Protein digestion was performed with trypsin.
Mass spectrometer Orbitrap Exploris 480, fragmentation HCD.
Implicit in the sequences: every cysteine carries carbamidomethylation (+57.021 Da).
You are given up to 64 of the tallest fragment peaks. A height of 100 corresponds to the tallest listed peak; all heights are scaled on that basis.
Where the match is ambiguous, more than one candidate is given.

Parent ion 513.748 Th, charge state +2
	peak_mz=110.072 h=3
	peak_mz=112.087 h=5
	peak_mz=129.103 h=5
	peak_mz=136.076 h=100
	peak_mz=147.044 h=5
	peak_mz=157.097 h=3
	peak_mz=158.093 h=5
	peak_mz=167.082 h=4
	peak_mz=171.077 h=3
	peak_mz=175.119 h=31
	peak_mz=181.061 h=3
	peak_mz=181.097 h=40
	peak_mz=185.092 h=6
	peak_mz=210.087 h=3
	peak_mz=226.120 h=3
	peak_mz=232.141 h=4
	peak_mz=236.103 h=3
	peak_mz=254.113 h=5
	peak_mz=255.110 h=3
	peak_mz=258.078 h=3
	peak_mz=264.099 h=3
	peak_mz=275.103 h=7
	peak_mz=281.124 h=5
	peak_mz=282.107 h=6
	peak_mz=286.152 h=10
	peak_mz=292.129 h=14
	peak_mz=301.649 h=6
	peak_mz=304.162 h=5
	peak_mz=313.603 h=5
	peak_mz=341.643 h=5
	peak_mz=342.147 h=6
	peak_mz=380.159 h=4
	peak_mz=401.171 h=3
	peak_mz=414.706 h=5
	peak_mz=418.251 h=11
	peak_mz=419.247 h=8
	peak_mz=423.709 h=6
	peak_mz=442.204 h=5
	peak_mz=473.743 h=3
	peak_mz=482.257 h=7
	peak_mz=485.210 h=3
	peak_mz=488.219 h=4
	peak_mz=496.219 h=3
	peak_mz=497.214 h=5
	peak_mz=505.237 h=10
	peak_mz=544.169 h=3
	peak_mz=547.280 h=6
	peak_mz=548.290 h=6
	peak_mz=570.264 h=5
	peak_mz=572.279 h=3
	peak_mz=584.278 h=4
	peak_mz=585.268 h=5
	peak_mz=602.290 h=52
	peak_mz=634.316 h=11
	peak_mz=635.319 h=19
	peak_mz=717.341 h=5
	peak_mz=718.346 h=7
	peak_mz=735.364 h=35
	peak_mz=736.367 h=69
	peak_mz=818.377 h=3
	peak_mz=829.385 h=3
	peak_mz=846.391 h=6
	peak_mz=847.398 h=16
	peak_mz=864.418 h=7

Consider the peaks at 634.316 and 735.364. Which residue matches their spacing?
Spacing 101.048 -> threonine (T), residue mass 101.048.

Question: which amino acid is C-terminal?
Arginine [R].

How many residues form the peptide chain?
Length: 9 residues.

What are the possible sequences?
YQTSEGSVR
Certainty: 95%
Other contenders: none

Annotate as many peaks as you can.
112.087 R-17 immonium, 136.076 Y immonium, 158.093 y1-17, 175.119 y1, 275.103 b2-17, 292.129 b2, 505.237 precursor-17^2, 547.280 y5, 634.316 y6, 735.364 y7, 846.391 y8-17

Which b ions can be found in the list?
b2.

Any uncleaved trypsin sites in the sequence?
No site was missed.

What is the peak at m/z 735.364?
m/z 735.364 is assigned as y7, that is, the last 7 residues (TSEGSVR), charge 1+.